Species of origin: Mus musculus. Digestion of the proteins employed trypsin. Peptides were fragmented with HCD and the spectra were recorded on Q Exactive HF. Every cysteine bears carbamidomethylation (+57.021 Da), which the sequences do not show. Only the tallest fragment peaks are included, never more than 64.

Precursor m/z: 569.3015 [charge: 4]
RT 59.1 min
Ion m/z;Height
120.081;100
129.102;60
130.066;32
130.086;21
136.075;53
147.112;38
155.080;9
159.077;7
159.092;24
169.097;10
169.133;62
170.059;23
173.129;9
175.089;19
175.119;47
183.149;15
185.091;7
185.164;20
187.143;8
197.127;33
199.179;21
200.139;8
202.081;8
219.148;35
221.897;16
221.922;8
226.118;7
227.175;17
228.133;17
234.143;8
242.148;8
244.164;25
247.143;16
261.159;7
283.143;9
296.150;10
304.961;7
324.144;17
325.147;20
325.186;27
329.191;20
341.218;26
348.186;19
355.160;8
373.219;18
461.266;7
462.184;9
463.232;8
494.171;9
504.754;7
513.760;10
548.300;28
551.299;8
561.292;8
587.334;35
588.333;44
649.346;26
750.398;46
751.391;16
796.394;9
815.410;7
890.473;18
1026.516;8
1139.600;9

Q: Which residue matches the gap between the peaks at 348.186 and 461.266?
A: Here the gap is 113.080, a match for leucine or isoleucine (L/I) with its residue mass of 113.084.

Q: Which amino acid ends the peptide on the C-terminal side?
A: K = lysine.

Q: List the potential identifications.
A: {"PVQLSDRETLLNSATTSLNSK": "99%"}

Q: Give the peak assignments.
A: {"y1-H2O": 129.10, "y1-NH3": 130.09, "y1": 147.11, "a2": 169.13, "b2": 197.13, "y2": 234.14, "b3": 325.19, "internal VQL": 341.22, "y3": 348.19, "y4": 461.27, "b8 2+": 463.23, "b9-H2O 2+": 504.75, "b9 2+": 513.76, "y5": 548.30, "b10-H2O 2+": 561.29, "y6": 649.35, "y7": 750.40, "b9": 1026.52, "b10": 1139.60}

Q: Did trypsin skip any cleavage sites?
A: 1 (after R7).

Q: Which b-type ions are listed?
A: b2, b3, b8, b9 and b10.

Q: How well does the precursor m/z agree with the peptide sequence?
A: The deviation from the calculated m/z of 569.3039 is -4.1 ppm.

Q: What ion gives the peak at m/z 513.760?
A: m/z 513.760, ion b9 2+, the first 9 residues (PVQLSDRET), charge 2+.